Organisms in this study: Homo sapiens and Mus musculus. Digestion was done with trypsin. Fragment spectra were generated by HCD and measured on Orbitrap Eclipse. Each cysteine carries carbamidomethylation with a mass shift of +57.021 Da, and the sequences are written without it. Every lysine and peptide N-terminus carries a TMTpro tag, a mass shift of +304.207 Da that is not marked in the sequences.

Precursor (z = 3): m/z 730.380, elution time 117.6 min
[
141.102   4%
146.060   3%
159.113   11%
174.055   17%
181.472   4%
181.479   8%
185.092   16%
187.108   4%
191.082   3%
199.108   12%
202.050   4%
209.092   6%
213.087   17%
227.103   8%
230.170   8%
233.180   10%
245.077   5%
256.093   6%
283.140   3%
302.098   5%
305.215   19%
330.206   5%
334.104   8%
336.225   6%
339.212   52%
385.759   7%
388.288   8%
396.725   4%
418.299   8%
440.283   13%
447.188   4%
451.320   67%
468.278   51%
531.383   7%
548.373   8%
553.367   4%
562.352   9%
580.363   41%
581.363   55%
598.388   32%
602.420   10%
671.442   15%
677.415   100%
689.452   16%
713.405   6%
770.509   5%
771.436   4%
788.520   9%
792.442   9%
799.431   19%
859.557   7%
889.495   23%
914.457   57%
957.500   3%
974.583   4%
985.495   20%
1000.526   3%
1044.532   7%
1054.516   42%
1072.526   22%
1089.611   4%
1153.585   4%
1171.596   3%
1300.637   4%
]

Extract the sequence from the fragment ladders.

From precursor m/z 730.380 and charge 3+, the neutral mass comes to 2188.118 Da.

y series | from C-terminus | start H2O + H+ (19.018):
y1 451.320: +432.302 = K(+304.21)
y2 580.363: +129.043 = E
y3 677.415: +97.052 = P
y4 792.442: +115.027 = D
y5 889.495: +97.053 = P
Going from the last y ion to the whole peptide (MH+): 1299.63 = residues not identified by this step

With a proton (1.007) as the starting point, the b ladder from the N-terminus reads:
b1 468.278: +467.271 = Y with the terminal +304.21
b2 581.363: +113.085 = L/I
b(n) 799.431: +218.068 = a mass that would fit A + M(+15.99), or M + S
b(n) 914.457: +115.026 = D
b(n) 985.495: +71.038 = A
b(n) 1072.526: +87.031 = S
b(n) 1171.596: +99.070 = V
b(n) 1300.637: +129.041 = E

That gives YL(218.068 Da)DASVEPDPEK; these steps do not settle the rest. Mass does not tell L from I, so L stands for either.

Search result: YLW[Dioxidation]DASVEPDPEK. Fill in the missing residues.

218.068 Da is W[Dioxidation], whose residues add up to 218.069.
The whole peptide comes to 2188.119 Da, against 2188.118 measured.

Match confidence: highly likely
Matched peaks: 677.42 -> y3, 451.32 -> y1, 914.46 -> b4, 581.36 -> b2, 339.21 -> y3^2+, 468.28 -> b1, 1054.52 -> b6-H2O, 580.36 -> y2, 889.50 -> y5, 1072.53 -> b6, 985.50 -> b5, 305.22 -> intact tag, 799.43 -> b3, 213.09 -> internal PD, 185.09 -> internal PD-CO, 440.28 -> a1, 199.11 -> internal EP-CO, 159.11 -> internal SV-CO, 792.44 -> y4, 562.35 -> y2-H2O, 227.10 -> internal EP, 334.10 -> internal W[Dioxidation]D, 1044.53 -> a6, 209.09 -> internal EP-H2O, 330.21 -> y3-H2O^2+, 1300.64 -> b8, 187.11 -> internal SV, 771.44 -> a3, 553.37 -> a2, 396.73 -> y4^2+, 1153.59 -> b7-H2O, 447.19 -> internal LW[Dioxidation]D, 1171.60 -> b7, 957.50 -> a5, 1000.53 -> y6-H2O